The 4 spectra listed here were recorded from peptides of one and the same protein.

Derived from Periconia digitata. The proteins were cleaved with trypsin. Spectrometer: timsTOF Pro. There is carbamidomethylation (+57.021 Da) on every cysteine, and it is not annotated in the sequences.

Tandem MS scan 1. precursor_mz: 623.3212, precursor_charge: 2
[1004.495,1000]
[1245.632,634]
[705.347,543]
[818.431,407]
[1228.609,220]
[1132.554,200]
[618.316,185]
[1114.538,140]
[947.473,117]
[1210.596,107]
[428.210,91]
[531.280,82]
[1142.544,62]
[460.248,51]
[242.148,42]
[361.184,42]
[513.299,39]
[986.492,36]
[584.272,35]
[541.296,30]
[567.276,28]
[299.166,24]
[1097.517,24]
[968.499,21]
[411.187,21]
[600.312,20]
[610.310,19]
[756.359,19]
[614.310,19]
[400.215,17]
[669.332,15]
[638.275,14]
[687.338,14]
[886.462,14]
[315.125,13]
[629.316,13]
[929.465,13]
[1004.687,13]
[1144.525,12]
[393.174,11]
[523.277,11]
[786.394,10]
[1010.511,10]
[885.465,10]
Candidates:
  LQGELSSAVEGR (high, 99%)
Annotation:
[1004.495,1000] "y10"
[1245.632,634] "prec"
[705.347,543] "y7"
[818.431,407] "y8"
[1228.609,220] "?"
[1132.554,200] "y11"
[618.316,185] "y6"
[1114.538,140] "y11-H2O"
[947.473,117] "y9"
[1210.596,107] "?"
[428.210,91] "b4"
[531.280,82] "y5"
[1142.544,62] "?"
[460.248,51] "y4"
[242.148,42] "b2"
[361.184,42] "y3"
[513.299,39] "a5"
[986.492,36] "y10-H2O"
[584.272,35] "?"
[541.296,30] "b5"
[567.276,28] "?"
[299.166,24] "b3"
[1097.517,24] "?"
[968.499,21] "?"
[411.187,21] "b4-NH3"
[600.312,20] "y6-H2O"
[610.310,19] "b6-H2O"
[756.359,19] "?"
[614.310,19] "prec-H2O++"
[400.215,17] "a4"
[669.332,15] "?"
[638.275,14] "?"
[687.338,14] "y7-H2O"
[886.462,14] "?"
[315.125,13] "int QGE"
[629.316,13] "?"
[929.465,13] "y9-H2O"
[1004.687,13] "?"
[1144.525,12] "?"
[393.174,11] "?"
[523.277,11] "?"
[786.394,10] "b8"
[1010.511,10] "?"
[885.465,10] "b9"

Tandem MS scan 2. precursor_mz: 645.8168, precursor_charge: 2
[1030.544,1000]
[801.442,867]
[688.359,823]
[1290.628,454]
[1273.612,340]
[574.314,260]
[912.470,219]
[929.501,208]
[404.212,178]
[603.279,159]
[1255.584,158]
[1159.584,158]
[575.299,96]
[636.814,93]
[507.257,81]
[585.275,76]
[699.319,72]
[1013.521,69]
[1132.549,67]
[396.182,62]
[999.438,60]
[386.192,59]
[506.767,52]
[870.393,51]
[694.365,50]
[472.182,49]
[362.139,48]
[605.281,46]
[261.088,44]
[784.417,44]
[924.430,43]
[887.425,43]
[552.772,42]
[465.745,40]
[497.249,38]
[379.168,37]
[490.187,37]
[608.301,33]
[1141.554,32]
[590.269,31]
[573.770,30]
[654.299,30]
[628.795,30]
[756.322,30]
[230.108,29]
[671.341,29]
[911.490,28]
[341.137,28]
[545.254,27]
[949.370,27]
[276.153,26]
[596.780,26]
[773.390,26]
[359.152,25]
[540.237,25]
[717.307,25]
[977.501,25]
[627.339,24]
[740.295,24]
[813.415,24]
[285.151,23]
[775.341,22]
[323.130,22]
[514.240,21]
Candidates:
  METQINGIQEK (high, 99%)
Annotation:
[1030.544,1000] "y9"
[801.442,867] "y7"
[688.359,823] "y6"
[1290.628,454] "prec"
[1273.612,340] "?"
[574.314,260] "y5"
[912.470,219] "y8-NH3"
[929.501,208] "y8"
[404.212,178] "y3"
[603.279,159] "b5"
[1255.584,158] "?"
[1159.584,158] "y10"
[575.299,96] "?"
[636.814,93] "prec-H2O++"
[507.257,81] "y9-NH3++"
[585.275,76] "b5-H2O"
[699.319,72] "b6-H2O"
[1013.521,69] "y9-NH3"
[1132.549,67] "?"
[396.182,62] "?"
[999.438,60] "?"
[386.192,59] "?"
[506.767,52] "y9-H2O++"
[870.393,51] "b8-NH3"
[694.365,50] "?"
[472.182,49] "b4-H2O"
[362.139,48] "b3"
[605.281,46] "?"
[261.088,44] "b2"
[784.417,44] "y7-NH3"
[924.430,43] "?"
[887.425,43] "b8"
[552.772,42] "?"
[465.745,40] "?"
[497.249,38] "?"
[379.168,37] "?"
[490.187,37] "b4"
[608.301,33] "?"
[1141.554,32] "?"
[590.269,31] "?"
[573.770,30] "?"
[654.299,30] "?"
[628.795,30] "?"
[756.322,30] "b7-H2O"
[230.108,29] "?"
[671.341,29] "y6-NH3"
[911.490,28] "y8-H2O"
[341.137,28] "?"
[545.254,27] "?"
[949.370,27] "?"
[276.153,26] "y2"
[596.780,26] "?"
[773.390,26] "?"
[359.152,25] "int ETQ"
[540.237,25] "?"
[717.307,25] "b6"
[977.501,25] "?"
[627.339,24] "?"
[740.295,24] "?"
[813.415,24] "?"
[285.151,23] "?"
[775.341,22] "?"
[323.130,22] "?"
[514.240,21] "?"

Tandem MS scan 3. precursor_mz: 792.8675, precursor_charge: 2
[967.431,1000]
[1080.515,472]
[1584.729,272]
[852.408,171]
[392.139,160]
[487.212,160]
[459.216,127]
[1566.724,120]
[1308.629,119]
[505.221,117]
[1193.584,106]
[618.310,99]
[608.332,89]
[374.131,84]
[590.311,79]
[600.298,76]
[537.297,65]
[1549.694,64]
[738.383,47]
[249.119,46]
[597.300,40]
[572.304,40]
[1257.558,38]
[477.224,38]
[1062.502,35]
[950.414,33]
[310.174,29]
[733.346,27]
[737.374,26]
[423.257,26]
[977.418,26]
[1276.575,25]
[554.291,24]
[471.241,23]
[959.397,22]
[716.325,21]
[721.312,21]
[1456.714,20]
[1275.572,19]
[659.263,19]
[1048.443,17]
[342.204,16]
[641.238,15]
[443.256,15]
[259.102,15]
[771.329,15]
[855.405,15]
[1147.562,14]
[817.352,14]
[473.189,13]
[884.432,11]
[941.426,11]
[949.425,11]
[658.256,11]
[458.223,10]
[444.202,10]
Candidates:
  EFDLLDDEANIYK (high, 99%)
Annotation:
[967.431,1000] "y8"
[1080.515,472] "y9"
[1584.729,272] "prec"
[852.408,171] "y7"
[392.139,160] "b3"
[487.212,160] "b4-H2O"
[459.216,127] "?"
[1566.724,120] "?"
[1308.629,119] "y11"
[505.221,117] "b4"
[1193.584,106] "y10"
[618.310,99] "b5"
[608.332,89] "y5"
[374.131,84] "b3-H2O"
[590.311,79] "a5"
[600.298,76] "b5-H2O"
[537.297,65] "y4"
[1549.694,64] "?"
[738.383,47] "?"
[249.119,46] "a2"
[597.300,40] "y10++"
[572.304,40] "?"
[1257.558,38] "b11-H2O"
[477.224,38] "?"
[1062.502,35] "y9-H2O"
[950.414,33] "y8-NH3"
[310.174,29] "y2"
[733.346,27] "b6"
[737.374,26] "y6"
[423.257,26] "y3"
[977.418,26] "b8"
[1276.575,25] "b11 M+1"
[554.291,24] "?"
[471.241,23] "?"
[959.397,22] "b8-H2O"
[716.325,21] "?"
[721.312,21] "?"
[1456.714,20] "?"
[1275.572,19] "b11"
[659.263,19] "?"
[1048.443,17] "b9"
[342.204,16] "?"
[641.238,15] "?"
[443.256,15] "?"
[259.102,15] "b2-H2O"
[771.329,15] "?"
[855.405,15] "?"
[1147.562,14] "?"
[817.352,14] "?"
[473.189,13] "?"
[884.432,11] "?"
[941.426,11] "?"
[949.425,11] "y8-H2O"
[658.256,11] "?"
[458.223,10] "?"
[444.202,10] "?"

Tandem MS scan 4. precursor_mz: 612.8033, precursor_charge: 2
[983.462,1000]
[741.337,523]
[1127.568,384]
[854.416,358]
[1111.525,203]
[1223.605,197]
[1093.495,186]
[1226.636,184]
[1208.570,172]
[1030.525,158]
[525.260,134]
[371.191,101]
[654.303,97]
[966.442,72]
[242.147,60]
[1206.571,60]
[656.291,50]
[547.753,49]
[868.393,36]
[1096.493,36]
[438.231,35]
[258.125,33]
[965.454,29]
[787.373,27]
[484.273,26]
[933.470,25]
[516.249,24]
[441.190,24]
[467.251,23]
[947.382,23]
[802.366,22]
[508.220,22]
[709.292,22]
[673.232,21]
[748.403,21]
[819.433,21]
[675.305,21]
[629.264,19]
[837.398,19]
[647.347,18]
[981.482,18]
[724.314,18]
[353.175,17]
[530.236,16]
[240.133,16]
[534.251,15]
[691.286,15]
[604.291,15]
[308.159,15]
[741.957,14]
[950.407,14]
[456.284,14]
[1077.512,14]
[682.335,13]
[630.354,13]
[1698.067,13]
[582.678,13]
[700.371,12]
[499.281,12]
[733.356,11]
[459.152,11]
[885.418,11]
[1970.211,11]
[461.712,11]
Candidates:
  LQELSESYQK (high, 99%)
Annotation:
[983.462,1000] "y8"
[741.337,523] "y6"
[1127.568,384] "?"
[854.416,358] "y7"
[1111.525,203] "y9"
[1223.605,197] "?"
[1093.495,186] "y9-H2O"
[1226.636,184] "?"
[1208.570,172] "?"
[1030.525,158] "?"
[525.260,134] "y4"
[371.191,101] "b3"
[654.303,97] "y5"
[966.442,72] "y8-NH3"
[242.147,60] "b2"
[1206.571,60] "?"
[656.291,50] "?"
[547.753,49] "y9-NH3++"
[868.393,36] "?"
[1096.493,36] "?"
[438.231,35] "y3"
[258.125,33] "?"
[965.454,29] "y8-H2O"
[787.373,27] "b7"
[484.273,26] "b4"
[933.470,25] "?"
[516.249,24] "?"
[441.190,24] "?"
[467.251,23] "b4-NH3"
[947.382,23] "?"
[802.366,22] "?"
[508.220,22] "?"
[709.292,22] "?"
[673.232,21] "?"
[748.403,21] "?"
[819.433,21] "?"
[675.305,21] "?"
[629.264,19] "?"
[837.398,19] "y7-NH3"
[647.347,18] "?"
[981.482,18] "?"
[724.314,18] "y6-NH3"
[353.175,17] "b3-H2O"
[530.236,16] "?"
[240.133,16] "?"
[534.251,15] "?"
[691.286,15] "?"
[604.291,15] "prec-NH3++"
[308.159,15] "?"
[741.957,14] "?"
[950.407,14] "?"
[456.284,14] "?"
[1077.512,14] "?"
[682.335,13] "b6-H2O"
[630.354,13] "?"
[1698.067,13] "?"
[582.678,13] "?"
[700.371,12] "?"
[499.281,12] "?"
[733.356,11] "?"
[459.152,11] "?"
[885.418,11] "?"
[1970.211,11] "?"
[461.712,11] "?"

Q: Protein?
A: Prefoldin subunit 6 (PDIGIT_LOCUS11612, A0A9W4UMN3).

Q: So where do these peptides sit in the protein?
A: LQELSESYQK (8-17), LQGELSSAVEGR (18-29), EFDLLDDEANIYK (45-57), METQINGIQEK (89-99).

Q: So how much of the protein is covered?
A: The coverage comes to 46 of 123 residues, or 37%.